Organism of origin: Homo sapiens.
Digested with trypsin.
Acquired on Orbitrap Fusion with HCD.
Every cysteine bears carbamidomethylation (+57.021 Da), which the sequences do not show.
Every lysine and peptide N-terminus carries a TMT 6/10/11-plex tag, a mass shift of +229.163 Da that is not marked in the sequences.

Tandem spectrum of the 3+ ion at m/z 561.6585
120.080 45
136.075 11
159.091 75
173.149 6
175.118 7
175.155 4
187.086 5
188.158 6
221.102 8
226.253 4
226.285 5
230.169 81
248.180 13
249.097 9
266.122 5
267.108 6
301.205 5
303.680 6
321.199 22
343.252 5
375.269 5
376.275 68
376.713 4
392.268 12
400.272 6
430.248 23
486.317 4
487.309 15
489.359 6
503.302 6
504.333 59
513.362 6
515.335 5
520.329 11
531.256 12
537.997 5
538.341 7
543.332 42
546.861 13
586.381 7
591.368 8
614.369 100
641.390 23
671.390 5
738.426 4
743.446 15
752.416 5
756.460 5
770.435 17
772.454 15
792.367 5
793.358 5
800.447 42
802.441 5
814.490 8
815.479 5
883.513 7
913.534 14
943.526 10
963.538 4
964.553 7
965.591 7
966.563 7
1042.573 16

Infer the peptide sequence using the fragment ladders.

Precursor record: m/z 561.6585 | charge 3+ | neutral mass 1681.954 Da.

In the y series, reading runs from the C-terminus and begins at water plus a proton (19.018):
y1 376.275: +357.257 = K(+229.16)
y2 504.333: +128.058 = Q
y3 641.390: +137.057 = H
y4 770.435: +129.045 = E
y5 883.513: +113.078 = L/I
The whole peptide (MH+) lies 799.45 above the last y ion, matching a gap that this step does not resolve

Take a proton (1.007) as the start and read the b series from the N-terminus:
b1 301.205: +300.198 = A with the terminal +229.16
b2 430.248: +129.043 = E
b3 543.332: +113.084 = L/I
b4 614.369: +71.037 = A
b5 800.447: +186.078 = W
b6 913.534: +113.087 = L/I
b7 1042.573: +129.039 = E
Subtract the last b ion from the whole peptide (MH+, less water): 622.38 = a gap that this step does not resolve

The peptide comes out as AELAWLEHQK, calculated mass 1681.956 Da. Caveat: nothing in these steps tells L from I.

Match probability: 99%
Labelled peaks: 159.091 Imm-W; 230.169 intact tag; 249.097 internal-EH-H2O; 266.122 internal-HQ; 267.108 internal-EH; 301.205 b1; 321.199 y3(2+); 376.275 y1; 376.713 y4-H2O(2+); 430.248 b2; 487.309 y2-NH3; 504.333 y2; 515.335 a3; 543.332 b3; 614.369 b4; 641.390 y3; 752.416 y4-H2O; 770.435 y4; 772.454 a5; 800.447 b5; 883.513 y5; 913.534 b6; 1042.573 b7